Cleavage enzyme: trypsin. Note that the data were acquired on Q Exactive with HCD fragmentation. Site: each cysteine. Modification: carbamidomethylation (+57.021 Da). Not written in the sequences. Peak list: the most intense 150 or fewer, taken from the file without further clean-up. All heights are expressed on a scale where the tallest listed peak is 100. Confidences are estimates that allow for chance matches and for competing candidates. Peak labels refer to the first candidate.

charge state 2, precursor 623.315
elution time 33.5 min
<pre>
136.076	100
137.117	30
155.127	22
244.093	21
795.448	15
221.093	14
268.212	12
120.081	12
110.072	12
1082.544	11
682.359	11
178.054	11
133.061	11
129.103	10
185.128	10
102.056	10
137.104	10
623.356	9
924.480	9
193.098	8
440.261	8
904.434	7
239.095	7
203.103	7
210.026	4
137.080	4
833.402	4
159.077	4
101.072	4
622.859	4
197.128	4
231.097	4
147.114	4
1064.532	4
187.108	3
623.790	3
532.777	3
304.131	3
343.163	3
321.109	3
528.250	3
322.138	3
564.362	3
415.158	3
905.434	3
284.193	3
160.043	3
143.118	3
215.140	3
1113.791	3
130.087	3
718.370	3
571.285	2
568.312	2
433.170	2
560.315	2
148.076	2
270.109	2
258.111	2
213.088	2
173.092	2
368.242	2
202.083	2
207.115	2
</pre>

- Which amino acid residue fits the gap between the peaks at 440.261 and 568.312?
  A residue mass of 128.059, that of glutamine (Q), matches the observed gap of 128.051.

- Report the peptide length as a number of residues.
  Peptide length = 11 residues.

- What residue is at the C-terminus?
  That is lysine (K).

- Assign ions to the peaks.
  y(1) at 155.127, y(2) at 268.212, y(4) at 440.261, y(5) at 568.312, y(6) at 682.359, y(7) at 795.448, y(8) at 924.480, y(10) at 1082.544, b(2) at 221.093, b(3) at 322.138, y(1)-H2O at 137.117, y(10)-H2O at 1064.532, y(10)-H2O^2 at 532.777, b(3)-H2O at 304.131, b(4)-H2O at 433.170, a(2) at 193.098, int(GT) at 159.077, int(TE-CO) at 203.103, int(TE-H2O) at 213.088, int(TE) at 231.097, int(NQGD) at 415.158, imm. Q at 101.072, imm. E at 102.056, imm. Y at 136.076, imm. Y isotope at 137.080

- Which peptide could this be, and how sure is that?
  YGTELNQGDLK(+8)
Match confidence: confident, 99%

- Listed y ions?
  y1, y2, y4, y5, y6, y7, y8 and y10.

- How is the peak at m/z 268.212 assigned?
  Peak m/z 268.212 -> y(2): the last 2 residues (LK), charge 1+.